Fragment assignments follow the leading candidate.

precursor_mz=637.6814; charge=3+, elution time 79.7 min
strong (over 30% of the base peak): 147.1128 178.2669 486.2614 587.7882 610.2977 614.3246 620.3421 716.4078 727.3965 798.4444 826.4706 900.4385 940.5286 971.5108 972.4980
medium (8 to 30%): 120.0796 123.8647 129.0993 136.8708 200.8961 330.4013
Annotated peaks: 147.1128 (y1), 716.4078 (y6), 971.5108 (y9), 486.2614 (y9²⁺), 614.3246 (b5), 727.3965 (b6), 826.4706 (b7), 940.5286 (b8)
Interpretation: RQSLELVNPGTVENLNK
Reliability: 0.90
Other candidates: none
Mods: none; Formula: C81H139N25O28; Calculated monoisotopic mass: 1910.0221 Da; Precursor error: +0.1 ppm; Matched intensity: 51%; Bond coverage: 6 of 16; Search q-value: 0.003; Neutral mass: 1910.022 Da; Order taken from the database: R1-E5, P9-T11, V12-N16

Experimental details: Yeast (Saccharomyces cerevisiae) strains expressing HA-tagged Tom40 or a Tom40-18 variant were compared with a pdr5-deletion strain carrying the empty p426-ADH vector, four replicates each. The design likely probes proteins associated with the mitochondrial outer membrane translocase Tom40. Sample details: organism: Saccharomyces cerevisiae. enzyme=trypsin. Fragmentation by HCD.